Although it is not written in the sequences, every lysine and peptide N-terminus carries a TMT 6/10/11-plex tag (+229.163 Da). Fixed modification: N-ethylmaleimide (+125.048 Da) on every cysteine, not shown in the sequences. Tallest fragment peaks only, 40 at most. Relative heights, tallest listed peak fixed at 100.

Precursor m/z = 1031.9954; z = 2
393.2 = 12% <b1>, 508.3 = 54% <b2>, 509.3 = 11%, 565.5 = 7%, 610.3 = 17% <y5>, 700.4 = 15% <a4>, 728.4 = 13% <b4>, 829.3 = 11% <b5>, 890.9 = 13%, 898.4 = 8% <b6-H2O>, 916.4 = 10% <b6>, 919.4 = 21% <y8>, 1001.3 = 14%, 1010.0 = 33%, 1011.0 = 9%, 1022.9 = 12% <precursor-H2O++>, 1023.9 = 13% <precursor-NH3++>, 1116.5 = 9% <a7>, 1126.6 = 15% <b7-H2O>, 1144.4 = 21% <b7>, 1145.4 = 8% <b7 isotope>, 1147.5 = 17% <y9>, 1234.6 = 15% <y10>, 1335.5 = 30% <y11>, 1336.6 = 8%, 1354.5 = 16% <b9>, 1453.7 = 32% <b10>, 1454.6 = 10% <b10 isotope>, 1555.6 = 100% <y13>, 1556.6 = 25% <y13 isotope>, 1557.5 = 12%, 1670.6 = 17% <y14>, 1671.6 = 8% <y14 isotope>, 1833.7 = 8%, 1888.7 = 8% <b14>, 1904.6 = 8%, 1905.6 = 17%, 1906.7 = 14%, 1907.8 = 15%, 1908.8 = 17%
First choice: YDGYTSCPLVTGYNR
Certainty: confident
Close rivals: nothing close
Mods: only the fixed ones | Error: +4.5 ppm | Intensity explained: 74% | Cleavages seen: 9 of 14 | Taxon: Mus musculus | Neutral mass: 2061.976 Da

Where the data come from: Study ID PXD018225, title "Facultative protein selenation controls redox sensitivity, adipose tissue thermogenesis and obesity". Biological source: Mus musculus. Protein cleavage by trypsin. The instrument in this experiment was LTQ Orbitrap Velos; ions were fragmented by CID. Fragments were measured at unit resolution, so match them within 0.5 m/z.